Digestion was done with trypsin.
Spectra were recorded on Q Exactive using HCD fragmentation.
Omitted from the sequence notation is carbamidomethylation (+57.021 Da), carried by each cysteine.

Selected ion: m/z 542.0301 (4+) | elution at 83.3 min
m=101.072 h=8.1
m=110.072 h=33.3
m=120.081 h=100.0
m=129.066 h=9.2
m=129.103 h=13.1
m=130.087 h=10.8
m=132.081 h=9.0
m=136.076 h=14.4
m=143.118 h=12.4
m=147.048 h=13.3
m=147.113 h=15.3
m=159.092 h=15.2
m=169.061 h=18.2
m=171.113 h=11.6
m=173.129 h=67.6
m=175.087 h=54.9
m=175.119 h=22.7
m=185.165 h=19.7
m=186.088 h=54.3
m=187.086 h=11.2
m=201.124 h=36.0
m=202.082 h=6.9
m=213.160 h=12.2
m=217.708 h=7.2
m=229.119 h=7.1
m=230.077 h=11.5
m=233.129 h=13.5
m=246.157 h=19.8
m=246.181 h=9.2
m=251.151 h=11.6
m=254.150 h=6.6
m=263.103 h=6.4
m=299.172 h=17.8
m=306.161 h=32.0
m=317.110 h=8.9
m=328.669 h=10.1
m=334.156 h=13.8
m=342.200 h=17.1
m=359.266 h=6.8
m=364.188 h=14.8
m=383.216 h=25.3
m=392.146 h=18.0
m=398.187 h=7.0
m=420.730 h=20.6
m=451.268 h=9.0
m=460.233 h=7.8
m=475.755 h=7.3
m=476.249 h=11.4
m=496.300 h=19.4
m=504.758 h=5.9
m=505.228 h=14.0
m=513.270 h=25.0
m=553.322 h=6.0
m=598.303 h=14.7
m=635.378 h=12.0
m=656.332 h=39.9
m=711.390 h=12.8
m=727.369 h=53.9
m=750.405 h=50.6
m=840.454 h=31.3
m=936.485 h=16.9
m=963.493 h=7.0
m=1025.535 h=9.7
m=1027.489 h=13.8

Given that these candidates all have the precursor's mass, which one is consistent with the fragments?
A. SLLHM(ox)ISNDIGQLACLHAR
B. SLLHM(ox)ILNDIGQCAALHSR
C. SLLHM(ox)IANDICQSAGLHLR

Choice A (SLLHM(ox)ISNDIGQLACLHAR). Matched fragment ions of the b and y series: 17 for A, 5 for B and 5 for C.

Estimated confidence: 99%
Identified fragments:
  101.072 imm Q
  110.072 imm H
  143.118 internal IG-CO
  171.113 internal IG
  173.129 a2
  175.119 y1
  186.088 internal GQ
  201.124 b2
  202.082 internal SN
  229.119 internal DI
  230.077 internal ND
  246.157 y2
  251.151 internal LH
  299.172 internal IGQ
  317.110 internal SND
  328.669 y5 2+
  364.188 y6 2+
  383.216 y3
  398.187 internal LHM(ox)
  420.730 y7 2+
  451.268 b4
  476.249 y8-NH3 2+
  496.300 y4
  504.758 y9-NH3 2+
  513.270 y9 2+
  598.303 b5
  656.332 y5
  711.390 b6
  727.369 y6
  840.454 y7
  963.493 b9-CH4SO
  1025.535 y9
  1027.489 b9